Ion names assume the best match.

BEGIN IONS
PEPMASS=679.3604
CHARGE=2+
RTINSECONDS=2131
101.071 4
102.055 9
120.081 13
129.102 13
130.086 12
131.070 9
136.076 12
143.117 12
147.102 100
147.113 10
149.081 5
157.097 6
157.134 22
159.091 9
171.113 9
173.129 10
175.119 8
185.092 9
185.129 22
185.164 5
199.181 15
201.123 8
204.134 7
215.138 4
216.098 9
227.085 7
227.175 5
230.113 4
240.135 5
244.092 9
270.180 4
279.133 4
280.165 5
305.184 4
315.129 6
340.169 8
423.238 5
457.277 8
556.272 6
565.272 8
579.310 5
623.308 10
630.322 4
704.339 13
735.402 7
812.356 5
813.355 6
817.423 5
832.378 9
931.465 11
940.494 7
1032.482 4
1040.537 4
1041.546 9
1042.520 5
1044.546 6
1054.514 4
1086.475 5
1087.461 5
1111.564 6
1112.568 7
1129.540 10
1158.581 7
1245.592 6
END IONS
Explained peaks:
y1 +K: 147.113
y4 +PNV: 457.277
y6 +SC(cam): 704.339
y7 +I: 817.423
y8 +N: 931.465
y9 +L: 1044.546
b2 +AL: 185.129
y1-H2O: 129.102
y1-NH3: 130.086
a2: 157.134
E immonium: 102.055
Assignment: ALELNISC(cam)PNVK (prob. 99%)
Modifications: carbamidomethylation on C8; Formula: C58H100N16O19S; Precursor mass error: -0.7 ppm; Explained intensity: 22%; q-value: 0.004; Observed mass: 1356.706 Da

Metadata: For digestion, trypsin was used. Data were collected with HCD fragmentation on Q Exactive HF.